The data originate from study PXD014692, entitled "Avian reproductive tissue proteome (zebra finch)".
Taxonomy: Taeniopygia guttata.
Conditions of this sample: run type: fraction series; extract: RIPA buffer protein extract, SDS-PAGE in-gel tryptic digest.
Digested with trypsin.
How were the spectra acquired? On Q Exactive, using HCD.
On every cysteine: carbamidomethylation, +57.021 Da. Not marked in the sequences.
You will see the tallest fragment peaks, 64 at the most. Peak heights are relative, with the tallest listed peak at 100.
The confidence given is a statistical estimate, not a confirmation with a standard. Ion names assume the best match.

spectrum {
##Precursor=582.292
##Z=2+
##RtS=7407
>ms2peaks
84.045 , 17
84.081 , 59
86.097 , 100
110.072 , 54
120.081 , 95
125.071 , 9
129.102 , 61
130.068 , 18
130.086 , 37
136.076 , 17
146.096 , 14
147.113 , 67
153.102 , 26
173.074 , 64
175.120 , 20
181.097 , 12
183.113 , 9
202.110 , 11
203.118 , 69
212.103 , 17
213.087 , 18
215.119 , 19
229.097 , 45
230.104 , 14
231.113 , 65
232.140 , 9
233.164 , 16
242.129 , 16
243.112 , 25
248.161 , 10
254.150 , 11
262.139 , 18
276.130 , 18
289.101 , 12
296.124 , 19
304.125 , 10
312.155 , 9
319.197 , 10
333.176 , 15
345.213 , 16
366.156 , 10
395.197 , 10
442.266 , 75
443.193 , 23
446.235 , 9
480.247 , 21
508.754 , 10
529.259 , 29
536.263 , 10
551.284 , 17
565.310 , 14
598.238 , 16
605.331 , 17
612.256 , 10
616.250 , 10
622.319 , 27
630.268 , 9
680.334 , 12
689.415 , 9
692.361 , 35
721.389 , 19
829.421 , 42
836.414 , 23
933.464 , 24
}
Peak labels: 120.081 = immonium F; 203.118 = a2; 147.113 = y1; 231.113 = b2; 129.102 = y1-H2O; 84.081 = immonium K-NH3; 130.086 = y1-NH3; 622.319 = y6; 933.464 = y9; 443.193 = b4; 836.414 = y8; 480.247 = y4; 721.389 = y7; 262.139 = y2; 551.284 = y5; 333.176 = y3; 146.096 = a1; 312.155 = int(PDV)
Top hit: [Delta:H(2)C(2)]-FGPDVAAFADK, probability 75%; anything else, probability 25%
Neutral mass: 1162.569 Da